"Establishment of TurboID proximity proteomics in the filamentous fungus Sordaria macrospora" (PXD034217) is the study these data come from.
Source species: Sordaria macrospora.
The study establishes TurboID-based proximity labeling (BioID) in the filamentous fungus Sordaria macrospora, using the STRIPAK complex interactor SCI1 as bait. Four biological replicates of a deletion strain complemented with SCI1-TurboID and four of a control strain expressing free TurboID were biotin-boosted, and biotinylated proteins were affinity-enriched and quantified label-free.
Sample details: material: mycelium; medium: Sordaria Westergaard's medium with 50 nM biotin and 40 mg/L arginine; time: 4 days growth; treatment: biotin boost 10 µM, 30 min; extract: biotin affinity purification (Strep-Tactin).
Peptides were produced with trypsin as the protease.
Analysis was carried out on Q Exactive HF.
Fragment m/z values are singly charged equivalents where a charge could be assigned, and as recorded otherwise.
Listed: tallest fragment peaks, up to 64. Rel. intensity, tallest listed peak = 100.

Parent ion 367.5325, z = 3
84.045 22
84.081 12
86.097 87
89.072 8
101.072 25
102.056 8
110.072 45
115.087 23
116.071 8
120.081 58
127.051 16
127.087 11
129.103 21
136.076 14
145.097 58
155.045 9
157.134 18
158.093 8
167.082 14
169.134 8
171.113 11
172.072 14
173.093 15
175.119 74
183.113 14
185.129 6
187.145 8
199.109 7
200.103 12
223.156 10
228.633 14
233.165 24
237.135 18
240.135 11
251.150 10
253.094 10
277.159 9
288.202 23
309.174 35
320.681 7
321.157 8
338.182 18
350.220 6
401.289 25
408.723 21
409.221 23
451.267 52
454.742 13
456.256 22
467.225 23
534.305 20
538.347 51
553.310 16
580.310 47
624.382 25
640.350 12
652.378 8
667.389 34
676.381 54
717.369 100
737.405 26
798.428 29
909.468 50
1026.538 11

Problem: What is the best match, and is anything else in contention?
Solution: GNIVHLYER - highly likely; else GNIVHLEYR - less likely

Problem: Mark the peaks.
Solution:
m/z 717.369: y5
m/z 86.097: imm(L/I)
m/z 175.119: y1
m/z 580.310: y4
m/z 110.072: imm(H)
m/z 309.174: b6-NH3++
m/z 798.428: y6-H2O
m/z 467.225: y3
m/z 84.045: imm(E-H2O)
m/z 456.256: y7-H2O++
m/z 408.723: y6++
m/z 172.072: b2
m/z 136.076: imm(Y)
m/z 1026.538: y8-NH3
m/z 155.045: b2-NH3
m/z 102.056: imm(E)
m/z 158.093: y1-NH3
m/z 350.220: int IVH

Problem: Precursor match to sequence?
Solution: The theoretical value, m/z 367.5331, yields a relative error of -1.6 ppm.

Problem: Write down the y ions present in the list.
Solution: y1, y3, y4, y5 and y6.

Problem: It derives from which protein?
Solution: Pyruvate carboxylase (SMACR_05967, A0A8S8ZUM7), residues 242 to 250.